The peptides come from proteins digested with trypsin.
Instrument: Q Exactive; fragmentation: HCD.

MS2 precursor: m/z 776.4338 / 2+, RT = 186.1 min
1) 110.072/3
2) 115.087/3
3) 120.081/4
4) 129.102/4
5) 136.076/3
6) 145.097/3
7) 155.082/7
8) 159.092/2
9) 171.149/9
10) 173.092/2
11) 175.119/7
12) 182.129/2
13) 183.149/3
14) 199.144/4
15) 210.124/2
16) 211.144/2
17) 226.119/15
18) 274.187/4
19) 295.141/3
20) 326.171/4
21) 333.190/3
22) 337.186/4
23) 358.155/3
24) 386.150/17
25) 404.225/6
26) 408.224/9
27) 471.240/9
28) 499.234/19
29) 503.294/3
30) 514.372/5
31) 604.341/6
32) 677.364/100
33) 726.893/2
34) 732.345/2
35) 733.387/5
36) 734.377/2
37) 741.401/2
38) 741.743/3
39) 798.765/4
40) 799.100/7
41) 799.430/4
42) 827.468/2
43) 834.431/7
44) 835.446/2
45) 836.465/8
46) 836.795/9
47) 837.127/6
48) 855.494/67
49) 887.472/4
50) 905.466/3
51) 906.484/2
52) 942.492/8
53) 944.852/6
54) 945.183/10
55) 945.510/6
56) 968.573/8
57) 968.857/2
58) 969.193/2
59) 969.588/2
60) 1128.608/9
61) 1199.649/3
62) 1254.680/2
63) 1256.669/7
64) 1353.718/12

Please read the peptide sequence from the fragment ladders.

Charge 2+ and m/z 776.4338 put the neutral mass of the precursor at 1550.853 Da.

y series read C-terminus first; origin at water plus a proton (19.018):
y1 175.119: +156.101 = R
y(n) 514.372: +339.253 = a gap (residues unknown)
y(n) 855.494: +341.122 = a gap (residues unknown)
y(n) 968.573: +113.079 = L/I
y(n) 1128.608: +160.035 = C(+57.02)
y(n) 1199.649: +71.041 = A
y(n) 1256.669: +57.020 = G
y(n) 1353.718: +97.049 = P
How far from the last y ion to MH+? 198.14 = a gap consistent with V + V

These singly charged ions give only part of the sequence: <gap 198.14>PGAC[+57.0215]L<gap 341.122><gap 339.253>R. L stands for leucine or isoleucine, which have the same mass.

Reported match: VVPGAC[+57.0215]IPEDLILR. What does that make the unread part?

- VV: calculated 198.137, observed 198.14
- PED: calculated 341.122, observed 341.122
- LIL: calculated 339.252, observed 339.253
Whole peptide: calculated 1550.849 Da, measured 1550.853.

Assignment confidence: 0.99
What each peak is: 677.364 [y12++], 855.494 [y7], 499.234 [internal-PGAC[+57.0215]I], 386.150 [internal-PGAC[+57.0215]], 226.119 [internal-PGA], 1353.718 [y12], 171.149 [a2], 1128.608 [y9], 968.573 [y8], 155.082 [internal-PG], 175.119 [y1], 1256.669 [y11], 514.372 [y4], 199.144 [b2], 1199.649 [y10], 183.149 [internal-IP-CO], 726.893 [y13++], 211.144 [internal-IP]